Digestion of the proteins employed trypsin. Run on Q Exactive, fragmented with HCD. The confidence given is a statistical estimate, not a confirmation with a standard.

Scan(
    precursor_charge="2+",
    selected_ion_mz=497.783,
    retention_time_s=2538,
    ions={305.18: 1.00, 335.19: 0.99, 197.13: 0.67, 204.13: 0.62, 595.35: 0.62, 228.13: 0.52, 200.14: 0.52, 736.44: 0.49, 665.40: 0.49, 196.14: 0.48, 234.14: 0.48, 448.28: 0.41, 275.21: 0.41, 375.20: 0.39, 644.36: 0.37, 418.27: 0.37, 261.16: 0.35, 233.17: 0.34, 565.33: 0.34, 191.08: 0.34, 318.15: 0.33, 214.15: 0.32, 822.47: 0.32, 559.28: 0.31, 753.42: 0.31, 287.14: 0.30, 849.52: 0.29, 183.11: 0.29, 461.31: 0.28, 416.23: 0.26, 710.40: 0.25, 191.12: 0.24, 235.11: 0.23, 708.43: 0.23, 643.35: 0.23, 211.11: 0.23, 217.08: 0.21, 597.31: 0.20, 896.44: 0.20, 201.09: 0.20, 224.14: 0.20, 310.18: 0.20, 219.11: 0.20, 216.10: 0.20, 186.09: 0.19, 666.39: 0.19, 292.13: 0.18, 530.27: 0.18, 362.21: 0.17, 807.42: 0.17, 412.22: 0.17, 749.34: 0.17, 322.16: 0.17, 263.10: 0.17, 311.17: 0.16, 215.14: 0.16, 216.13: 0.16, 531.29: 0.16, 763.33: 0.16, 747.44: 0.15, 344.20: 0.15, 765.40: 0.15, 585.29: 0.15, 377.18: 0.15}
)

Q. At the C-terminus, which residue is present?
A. Lysine (K).

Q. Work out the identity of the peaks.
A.
  234.14 y2 +SK
  335.19 y3 +T
  448.28 y4 +L
  595.35 y5 +F
  708.43 y6 +I
  822.47 y7 +N
  287.14 b3 +TAN
  216.13 y2-H2O
  530.27 b5-NH3
  643.35 b6-NH3

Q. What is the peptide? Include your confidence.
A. TANIFLTSK
Estimated confidence: 99%
Another precursor seems to contribute: LNTDAELAGFSVKK (3+), giving b2 228.13, y2 275.21, y4 461.31, y6 665.40, y7 736.44, y8 849.52